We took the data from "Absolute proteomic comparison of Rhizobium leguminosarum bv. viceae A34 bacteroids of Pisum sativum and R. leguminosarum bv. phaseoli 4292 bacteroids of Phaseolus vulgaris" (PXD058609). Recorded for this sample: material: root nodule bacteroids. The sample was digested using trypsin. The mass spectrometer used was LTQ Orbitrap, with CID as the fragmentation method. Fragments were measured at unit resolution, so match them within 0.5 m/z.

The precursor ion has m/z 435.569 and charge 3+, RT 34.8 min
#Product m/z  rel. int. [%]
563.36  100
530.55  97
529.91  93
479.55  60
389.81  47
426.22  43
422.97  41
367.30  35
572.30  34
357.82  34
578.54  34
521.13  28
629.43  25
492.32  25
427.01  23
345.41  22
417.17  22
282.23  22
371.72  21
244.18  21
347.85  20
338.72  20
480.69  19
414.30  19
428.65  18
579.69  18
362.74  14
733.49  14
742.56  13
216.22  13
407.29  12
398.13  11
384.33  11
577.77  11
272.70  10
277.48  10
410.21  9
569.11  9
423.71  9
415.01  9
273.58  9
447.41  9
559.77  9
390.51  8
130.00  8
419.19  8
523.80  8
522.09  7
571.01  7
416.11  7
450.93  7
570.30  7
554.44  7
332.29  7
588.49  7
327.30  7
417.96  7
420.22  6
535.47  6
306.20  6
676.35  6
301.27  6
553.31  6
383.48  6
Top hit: ADKGTVGIAM(+15.99)PTK
Reliability: 99%
Elemental formula: C55H97N15O19S; Calculated mass: 1303.6806 Da; Explained intensity: 31%; Backbone bonds with an ion: 7 of 12; Protein: Sugar ABC transporter substrate-binding protein (HB770_18390, A0A1Q8HEJ1); Taxon: Rhizobium leguminosarum; Precursor neutral mass: 1303.685 Da; Peptide ends: one end was not made by the enzyme; Stretches of unproven order: A1-D2, K3-T5, P11-K13
Peak assignments:
* 345.41 = y3
* 492.32 = y4
* 563.36 = y5
* 282.23 = y5++
* 676.35 = y6
* 338.72 = y6++
* 733.49 = y7
* 367.30 = y7++
* 417.17 = y8++
* 559.77 = y11++
* 572.30 = b6
* 629.43 = b7
* 742.56 = b8
* 371.72 = b8++
* 407.29 = b9++
* 327.30 = y3-H2O
* 554.44 = b6-H2O